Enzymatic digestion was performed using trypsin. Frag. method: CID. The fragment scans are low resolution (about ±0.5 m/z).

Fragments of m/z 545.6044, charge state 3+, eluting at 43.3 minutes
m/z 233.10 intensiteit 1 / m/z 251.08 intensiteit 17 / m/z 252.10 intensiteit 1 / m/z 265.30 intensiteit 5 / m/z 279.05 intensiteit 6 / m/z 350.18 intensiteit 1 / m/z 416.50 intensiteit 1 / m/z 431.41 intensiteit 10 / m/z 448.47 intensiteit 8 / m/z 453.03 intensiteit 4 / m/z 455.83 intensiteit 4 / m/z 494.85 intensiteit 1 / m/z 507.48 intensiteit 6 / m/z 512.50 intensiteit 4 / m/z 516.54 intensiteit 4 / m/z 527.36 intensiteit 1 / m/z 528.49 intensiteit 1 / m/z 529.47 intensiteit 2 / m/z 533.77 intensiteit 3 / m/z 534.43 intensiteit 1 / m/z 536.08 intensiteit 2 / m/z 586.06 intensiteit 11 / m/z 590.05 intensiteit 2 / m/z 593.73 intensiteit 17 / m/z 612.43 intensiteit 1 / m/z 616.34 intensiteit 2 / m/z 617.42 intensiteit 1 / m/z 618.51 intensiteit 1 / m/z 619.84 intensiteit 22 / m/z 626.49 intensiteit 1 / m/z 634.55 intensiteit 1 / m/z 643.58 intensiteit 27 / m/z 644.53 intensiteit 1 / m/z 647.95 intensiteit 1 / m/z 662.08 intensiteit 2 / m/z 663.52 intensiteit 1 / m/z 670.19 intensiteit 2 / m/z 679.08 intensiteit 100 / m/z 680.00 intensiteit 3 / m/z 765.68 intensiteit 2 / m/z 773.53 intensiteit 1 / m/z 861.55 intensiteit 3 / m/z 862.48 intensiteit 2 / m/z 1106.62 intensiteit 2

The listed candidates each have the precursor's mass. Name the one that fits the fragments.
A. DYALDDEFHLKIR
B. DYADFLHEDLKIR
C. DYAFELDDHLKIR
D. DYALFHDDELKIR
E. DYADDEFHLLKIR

DYADFLHEDLKIR (B).

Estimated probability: 99%
Fragment ions:
- y11++, 679.08
- y10++, 643.58
- a2, 251.08
- y9++, 586.06
- b2, 279.05
- y12+++, 507.48
- y4++, 265.30
- y7++, 455.83
- y11+++, 453.03
- b9, 1106.62